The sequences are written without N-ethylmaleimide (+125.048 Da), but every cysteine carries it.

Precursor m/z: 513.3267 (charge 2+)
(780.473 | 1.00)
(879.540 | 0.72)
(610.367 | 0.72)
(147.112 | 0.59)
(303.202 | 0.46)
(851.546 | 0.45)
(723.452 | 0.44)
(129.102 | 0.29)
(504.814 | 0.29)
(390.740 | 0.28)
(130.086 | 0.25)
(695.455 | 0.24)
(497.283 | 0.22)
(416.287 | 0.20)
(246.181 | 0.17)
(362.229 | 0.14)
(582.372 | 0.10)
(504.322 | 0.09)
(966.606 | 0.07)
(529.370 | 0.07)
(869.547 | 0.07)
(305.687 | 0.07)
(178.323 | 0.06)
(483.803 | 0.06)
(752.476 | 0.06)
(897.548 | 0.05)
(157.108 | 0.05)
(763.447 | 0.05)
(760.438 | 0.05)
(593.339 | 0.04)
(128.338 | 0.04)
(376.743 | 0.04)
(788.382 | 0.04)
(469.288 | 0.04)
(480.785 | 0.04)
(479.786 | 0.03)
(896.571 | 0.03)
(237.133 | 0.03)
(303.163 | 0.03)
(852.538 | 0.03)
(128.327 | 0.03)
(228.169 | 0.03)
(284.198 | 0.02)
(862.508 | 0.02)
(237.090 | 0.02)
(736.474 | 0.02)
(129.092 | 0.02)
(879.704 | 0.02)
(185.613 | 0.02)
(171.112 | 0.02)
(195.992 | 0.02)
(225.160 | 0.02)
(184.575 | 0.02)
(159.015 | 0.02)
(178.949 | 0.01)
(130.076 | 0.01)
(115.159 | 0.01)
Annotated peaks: 147.112 = y1 +K, 246.181 = y2 +V, 303.202 = y3 +G, 416.287 = y4 +I, 529.370 = y5 +L, 869.547 = y9, 497.283 = b5, 610.367 = b6 +L, 305.687 = b6^2, 723.452 = b7 +I, 362.229 = b7^2, 780.473 = b8 +G, 390.740 = b8^2, 879.540 = b9 +V, 129.102 = y1-H2O, 130.086 = y1-NH3, 228.169 = y2-H2O, 593.339 = b6-NH3, 763.447 = b8-NH3, 862.508 = b9-NH3, 469.288 = a5, 582.372 = a6, 695.455 = a7, 752.476 = a8, 851.546 = a9, 504.322 = precursor-H2O^2, 504.814 = precursor-NH3^2, 171.112 = int(IG), 284.198 = int(LIG)
Call: RGSPVLIGVK
Match confidence: 99%
Other possibilities: nothing close
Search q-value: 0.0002 | Observed mass: 1024.639 Da

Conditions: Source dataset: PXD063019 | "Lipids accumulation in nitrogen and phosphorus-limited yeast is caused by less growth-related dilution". The study covers Yarrowia lipolytica and Rhodotorula toruloides. Conditions of this sample: strain: IFO0880; material: cells; method: label-free data-dependent acquisition, Orbitrap Fusion Lumos. The protease used was trypsin. The fragments were produced by HCD.